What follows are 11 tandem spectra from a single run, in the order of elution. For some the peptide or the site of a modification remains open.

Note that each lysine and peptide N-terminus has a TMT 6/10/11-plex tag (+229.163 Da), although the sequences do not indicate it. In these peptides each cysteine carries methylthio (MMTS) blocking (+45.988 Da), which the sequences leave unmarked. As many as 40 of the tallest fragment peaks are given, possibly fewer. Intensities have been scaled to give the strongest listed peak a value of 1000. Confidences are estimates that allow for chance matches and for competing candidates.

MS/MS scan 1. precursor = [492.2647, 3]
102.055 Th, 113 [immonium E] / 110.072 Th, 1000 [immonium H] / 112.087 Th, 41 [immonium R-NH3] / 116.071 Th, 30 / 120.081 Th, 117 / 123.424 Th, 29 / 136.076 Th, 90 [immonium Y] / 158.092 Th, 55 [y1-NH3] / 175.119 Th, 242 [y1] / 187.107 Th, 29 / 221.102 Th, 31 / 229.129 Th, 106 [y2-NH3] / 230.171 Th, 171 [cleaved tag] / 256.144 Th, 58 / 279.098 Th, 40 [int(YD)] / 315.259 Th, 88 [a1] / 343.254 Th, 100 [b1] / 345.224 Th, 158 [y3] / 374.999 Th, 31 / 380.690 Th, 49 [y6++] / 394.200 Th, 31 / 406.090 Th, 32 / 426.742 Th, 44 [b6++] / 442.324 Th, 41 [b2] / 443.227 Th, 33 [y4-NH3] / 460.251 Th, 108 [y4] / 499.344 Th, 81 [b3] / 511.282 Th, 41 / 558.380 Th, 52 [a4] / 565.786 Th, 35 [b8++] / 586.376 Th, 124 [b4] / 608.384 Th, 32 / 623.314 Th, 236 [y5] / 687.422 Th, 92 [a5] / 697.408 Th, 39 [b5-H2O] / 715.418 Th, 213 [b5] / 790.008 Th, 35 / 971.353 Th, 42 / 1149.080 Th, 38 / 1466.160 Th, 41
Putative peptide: IVGSEHYDVAR [90%]
PTMs: only the fixed ones
Mass error: -3.8 ppm
Precursor neutral mass: 1473.772 Da
Order not shown by the fragments: V9-A10

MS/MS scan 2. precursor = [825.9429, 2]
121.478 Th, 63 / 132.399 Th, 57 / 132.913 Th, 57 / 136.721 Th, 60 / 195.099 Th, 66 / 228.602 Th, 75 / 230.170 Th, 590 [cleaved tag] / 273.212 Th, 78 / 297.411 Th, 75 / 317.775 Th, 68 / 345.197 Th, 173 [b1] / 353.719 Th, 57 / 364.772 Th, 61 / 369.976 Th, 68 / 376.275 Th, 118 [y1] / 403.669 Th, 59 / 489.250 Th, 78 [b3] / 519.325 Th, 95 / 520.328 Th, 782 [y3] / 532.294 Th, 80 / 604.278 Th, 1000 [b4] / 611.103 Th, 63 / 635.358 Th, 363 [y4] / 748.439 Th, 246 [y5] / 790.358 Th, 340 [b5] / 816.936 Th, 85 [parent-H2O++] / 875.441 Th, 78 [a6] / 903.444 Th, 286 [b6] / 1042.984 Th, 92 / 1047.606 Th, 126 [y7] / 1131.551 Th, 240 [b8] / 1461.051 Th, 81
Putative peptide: DGSDWILN[Deamidated]GSK [99%]
PTMs: deamidation on N8
Mass error: +2.8 ppm
Species: Oryctolagus cuniculus
Precursor neutral mass: 1649.871 Da
Order not shown by the fragments: G2-S3, G9-S10

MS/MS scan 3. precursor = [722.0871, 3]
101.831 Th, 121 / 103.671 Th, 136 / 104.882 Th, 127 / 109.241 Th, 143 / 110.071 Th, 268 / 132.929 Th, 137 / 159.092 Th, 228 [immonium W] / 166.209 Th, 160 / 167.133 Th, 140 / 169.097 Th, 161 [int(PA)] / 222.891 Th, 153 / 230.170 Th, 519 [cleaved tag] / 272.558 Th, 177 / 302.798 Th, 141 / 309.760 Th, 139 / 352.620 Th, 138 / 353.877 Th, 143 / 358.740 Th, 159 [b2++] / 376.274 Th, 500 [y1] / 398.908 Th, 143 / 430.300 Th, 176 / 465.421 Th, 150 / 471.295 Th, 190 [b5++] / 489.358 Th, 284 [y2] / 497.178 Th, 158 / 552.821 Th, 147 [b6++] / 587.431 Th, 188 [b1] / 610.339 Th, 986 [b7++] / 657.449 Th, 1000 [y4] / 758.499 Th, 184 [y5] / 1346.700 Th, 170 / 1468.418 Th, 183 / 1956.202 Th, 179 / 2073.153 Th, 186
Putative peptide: KEPGAYDWTPALK at M+1 [99%]
PTMs: only the fixed ones
Species: Oryctolagus cuniculus
Precursor neutral mass: 2163.239 Da (M+1 peak)
Order not shown by the fragments: P3-A5, P10-A11

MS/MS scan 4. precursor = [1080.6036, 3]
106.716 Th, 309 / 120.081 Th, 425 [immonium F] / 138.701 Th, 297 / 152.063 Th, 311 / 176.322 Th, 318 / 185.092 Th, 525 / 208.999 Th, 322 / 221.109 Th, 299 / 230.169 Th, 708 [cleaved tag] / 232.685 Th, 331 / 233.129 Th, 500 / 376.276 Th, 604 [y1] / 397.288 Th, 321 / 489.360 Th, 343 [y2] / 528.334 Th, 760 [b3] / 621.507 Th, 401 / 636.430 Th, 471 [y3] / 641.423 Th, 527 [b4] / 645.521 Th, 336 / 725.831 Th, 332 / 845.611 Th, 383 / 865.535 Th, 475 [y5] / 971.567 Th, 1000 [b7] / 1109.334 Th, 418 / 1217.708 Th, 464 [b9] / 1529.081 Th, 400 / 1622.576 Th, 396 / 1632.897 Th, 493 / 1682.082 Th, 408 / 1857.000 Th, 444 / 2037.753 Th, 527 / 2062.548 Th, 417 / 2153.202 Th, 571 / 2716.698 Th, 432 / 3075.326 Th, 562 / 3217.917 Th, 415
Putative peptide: GQLITTQVFPYPSVLNEEQTQFLK at M+1 [90%]
PTMs: only the fixed ones
Species: Oryctolagus cuniculus
Precursor neutral mass: 3238.789 Da (M+1 peak)
Order not shown by the fragments: G1-L3, T5-Q7, V8-F9, P10-Q19, T20-Q21

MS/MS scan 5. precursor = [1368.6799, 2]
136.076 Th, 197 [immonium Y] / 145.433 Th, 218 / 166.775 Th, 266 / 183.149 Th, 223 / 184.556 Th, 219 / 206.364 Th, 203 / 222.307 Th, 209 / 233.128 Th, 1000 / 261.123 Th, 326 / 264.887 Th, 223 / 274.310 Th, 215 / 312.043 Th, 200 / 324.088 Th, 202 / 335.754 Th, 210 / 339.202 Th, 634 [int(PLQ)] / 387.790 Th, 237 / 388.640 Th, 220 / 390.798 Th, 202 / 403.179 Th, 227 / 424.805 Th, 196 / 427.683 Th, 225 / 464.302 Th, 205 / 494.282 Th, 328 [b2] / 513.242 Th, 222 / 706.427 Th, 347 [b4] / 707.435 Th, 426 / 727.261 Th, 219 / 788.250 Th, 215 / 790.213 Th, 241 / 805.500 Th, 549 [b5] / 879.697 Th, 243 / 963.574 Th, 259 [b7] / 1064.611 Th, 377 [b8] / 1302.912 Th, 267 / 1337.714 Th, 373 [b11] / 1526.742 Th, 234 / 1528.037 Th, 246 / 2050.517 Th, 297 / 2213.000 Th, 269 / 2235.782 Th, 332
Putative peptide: YTIVVSATASDAAPLQYLAPYSGC [65%]; else another sequence or form [35%]
Precursor neutral mass: 2735.345 Da

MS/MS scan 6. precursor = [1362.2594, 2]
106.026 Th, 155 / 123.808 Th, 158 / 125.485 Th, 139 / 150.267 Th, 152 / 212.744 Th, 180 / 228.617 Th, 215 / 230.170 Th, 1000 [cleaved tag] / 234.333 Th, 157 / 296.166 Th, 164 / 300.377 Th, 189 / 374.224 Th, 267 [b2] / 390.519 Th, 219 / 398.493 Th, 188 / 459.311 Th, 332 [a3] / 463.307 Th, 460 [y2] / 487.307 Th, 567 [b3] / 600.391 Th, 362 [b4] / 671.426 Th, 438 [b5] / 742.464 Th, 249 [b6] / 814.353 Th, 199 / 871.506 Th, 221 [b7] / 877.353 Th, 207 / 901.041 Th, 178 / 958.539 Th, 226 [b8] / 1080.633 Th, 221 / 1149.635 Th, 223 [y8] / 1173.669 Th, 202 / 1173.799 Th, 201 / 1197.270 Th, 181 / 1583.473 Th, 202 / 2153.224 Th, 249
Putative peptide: SGILAAESIFNQLTTENLQSK at M+1 [90%]
PTMs: only the fixed ones
Species: Oryctolagus cuniculus
Precursor neutral mass: 2722.504 Da (M+1 peak)
Order not shown by the fragments: S1-G2, I9-L13, T14-Q19, S20-K21

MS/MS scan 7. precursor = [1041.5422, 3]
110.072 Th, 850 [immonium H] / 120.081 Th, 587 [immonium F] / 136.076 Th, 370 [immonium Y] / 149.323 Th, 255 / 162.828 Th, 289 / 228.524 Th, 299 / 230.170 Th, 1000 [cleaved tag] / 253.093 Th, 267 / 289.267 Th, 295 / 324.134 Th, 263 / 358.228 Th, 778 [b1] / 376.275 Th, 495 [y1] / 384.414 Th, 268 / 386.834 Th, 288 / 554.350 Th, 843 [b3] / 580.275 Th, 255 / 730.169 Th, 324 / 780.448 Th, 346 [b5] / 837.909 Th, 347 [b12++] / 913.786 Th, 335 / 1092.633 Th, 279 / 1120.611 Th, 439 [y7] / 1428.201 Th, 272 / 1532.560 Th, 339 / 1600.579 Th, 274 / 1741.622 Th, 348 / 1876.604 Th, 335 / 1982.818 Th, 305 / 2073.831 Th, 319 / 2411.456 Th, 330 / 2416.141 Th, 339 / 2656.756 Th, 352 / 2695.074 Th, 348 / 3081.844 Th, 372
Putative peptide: QPVPEYFNFAHDVLDTWSQIEK at M+1 [90%]
PTMs: only the fixed ones
Species: Oryctolagus cuniculus
Precursor neutral mass: 3121.605 Da (M+1 peak)
Order not shown by the fragments: P2-V3, P4-E5, Y6-D12, V13-D15, T16-E21

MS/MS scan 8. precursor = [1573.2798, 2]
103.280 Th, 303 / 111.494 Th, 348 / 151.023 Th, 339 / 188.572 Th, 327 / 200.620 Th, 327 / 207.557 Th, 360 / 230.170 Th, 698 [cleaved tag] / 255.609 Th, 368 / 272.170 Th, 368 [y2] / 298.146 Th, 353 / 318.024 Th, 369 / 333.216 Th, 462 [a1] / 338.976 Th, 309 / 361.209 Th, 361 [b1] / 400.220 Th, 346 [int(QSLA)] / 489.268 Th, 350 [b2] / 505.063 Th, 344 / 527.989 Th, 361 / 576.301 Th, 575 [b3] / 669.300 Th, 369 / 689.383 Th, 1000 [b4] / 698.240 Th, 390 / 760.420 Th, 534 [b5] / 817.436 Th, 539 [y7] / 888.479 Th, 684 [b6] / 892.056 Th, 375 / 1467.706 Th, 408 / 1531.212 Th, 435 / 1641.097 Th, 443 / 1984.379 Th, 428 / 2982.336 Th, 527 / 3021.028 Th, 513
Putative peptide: MQSLAQWGLDSYEYLQNAPPGFFPR at M+1 [80%]; else MQSLAQWGLDSYEYLQN[Deamidated]APPGFFPR [5%]; else another sequence or form [15%]
Species: Oryctolagus cuniculus
Precursor neutral mass: 3144.545 Da (M+1 peak)

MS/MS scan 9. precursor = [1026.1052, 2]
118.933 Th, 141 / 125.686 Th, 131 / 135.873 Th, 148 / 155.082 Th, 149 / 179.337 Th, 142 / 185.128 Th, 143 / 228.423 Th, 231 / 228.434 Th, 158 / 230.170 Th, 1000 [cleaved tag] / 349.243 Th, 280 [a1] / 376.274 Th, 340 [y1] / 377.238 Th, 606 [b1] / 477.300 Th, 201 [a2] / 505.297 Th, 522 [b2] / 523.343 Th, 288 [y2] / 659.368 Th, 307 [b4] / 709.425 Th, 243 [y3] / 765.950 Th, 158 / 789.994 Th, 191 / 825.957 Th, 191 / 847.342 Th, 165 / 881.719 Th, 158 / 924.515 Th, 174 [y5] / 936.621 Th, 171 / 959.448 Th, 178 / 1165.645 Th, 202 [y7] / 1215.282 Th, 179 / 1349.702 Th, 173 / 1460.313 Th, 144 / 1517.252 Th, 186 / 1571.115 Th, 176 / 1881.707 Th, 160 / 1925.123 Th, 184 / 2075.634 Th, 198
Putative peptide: FQPGILQLSQWFK at M+1 [99%]
PTMs: only the fixed ones
Species: Oryctolagus cuniculus
Precursor neutral mass: 2050.196 Da (M+1 peak)
Order not shown by the fragments: P3-G4, Q7-L8, S9-Q10

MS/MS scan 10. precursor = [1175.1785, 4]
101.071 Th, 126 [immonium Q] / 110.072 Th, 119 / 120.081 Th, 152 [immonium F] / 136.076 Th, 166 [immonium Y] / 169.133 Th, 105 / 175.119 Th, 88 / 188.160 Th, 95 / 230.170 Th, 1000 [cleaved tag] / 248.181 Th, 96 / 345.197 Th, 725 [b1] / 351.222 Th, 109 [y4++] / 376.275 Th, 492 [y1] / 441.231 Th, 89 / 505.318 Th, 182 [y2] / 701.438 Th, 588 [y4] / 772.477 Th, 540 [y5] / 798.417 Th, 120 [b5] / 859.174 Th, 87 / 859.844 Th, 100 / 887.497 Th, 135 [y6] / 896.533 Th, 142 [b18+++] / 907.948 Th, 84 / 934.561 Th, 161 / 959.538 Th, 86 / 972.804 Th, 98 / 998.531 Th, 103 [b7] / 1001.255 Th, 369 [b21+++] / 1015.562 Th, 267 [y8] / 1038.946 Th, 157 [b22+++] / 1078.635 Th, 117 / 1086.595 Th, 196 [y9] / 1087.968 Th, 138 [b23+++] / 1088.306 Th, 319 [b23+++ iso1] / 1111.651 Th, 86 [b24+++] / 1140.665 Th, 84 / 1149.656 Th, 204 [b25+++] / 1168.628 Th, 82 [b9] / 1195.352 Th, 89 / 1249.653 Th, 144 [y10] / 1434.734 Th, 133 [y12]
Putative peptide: DPLNETVVALYQKSSLKLLSNLFANYAGADAPVEK at M+2 [80%]; else DPLNETVVALYQKSSLKLLSN[Deamidated]LFANYAGADAPVEK at M+1 [5%]; else another sequence or form [15%]
Precursor neutral mass: 4696.685 Da (M+2 peak)

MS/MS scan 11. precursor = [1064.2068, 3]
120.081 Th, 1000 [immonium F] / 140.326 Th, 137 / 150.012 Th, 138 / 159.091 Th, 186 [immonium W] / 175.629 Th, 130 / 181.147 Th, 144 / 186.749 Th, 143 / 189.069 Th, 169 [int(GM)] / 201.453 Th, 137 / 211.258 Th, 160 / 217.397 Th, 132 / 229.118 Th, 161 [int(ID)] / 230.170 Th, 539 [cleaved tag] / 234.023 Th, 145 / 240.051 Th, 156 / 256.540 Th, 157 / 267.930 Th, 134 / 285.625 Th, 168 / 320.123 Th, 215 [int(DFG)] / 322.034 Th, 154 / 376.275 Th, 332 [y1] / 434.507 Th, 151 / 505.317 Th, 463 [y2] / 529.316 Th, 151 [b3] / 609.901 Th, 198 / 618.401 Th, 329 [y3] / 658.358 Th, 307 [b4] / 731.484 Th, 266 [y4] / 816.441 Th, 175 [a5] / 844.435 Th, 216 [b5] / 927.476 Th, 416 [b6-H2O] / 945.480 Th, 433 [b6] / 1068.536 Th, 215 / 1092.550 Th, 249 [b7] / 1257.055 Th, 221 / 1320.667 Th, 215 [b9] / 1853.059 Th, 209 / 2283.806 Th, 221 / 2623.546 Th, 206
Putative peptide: EGIEWTFIDFGMDLQACIDLIEK [90%]
PTMs: only the fixed ones
Mass error: +4.5 ppm
Precursor neutral mass: 3189.599 Da
Order not shown by the fragments: E1-I3, I8-D9, F10-D19

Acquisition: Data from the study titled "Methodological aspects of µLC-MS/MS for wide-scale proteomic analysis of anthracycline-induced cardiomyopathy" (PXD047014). Species: Oryctolagus cuniculus. The study tests whether microflow LC-MS/MS can replace nanoflow LC-MS/MS for deep TMT-based proteomics, applied to rabbit left ventricular myocardium from severe daunorubicin-induced cardiomyopathy. Three daunorubicin-treated and three saline control rabbits were TMT-labelled, pooled, and analysed after 1D or 2D (high-pH fractionation) separation. LV myocardium lysed in SDC/urea, TCEP/MMTS, acetone precipitation, Lys-C/trypsin digestion, TMT 10-plex labelling and pooling, high-pH reversed-phase fractionation, microflow (HALO C18, 1 mm) or nanoflow LC on Q Exactive Plus, positive mode MS2. Protease for the digest: trypsin. Fragmentation method: HCD.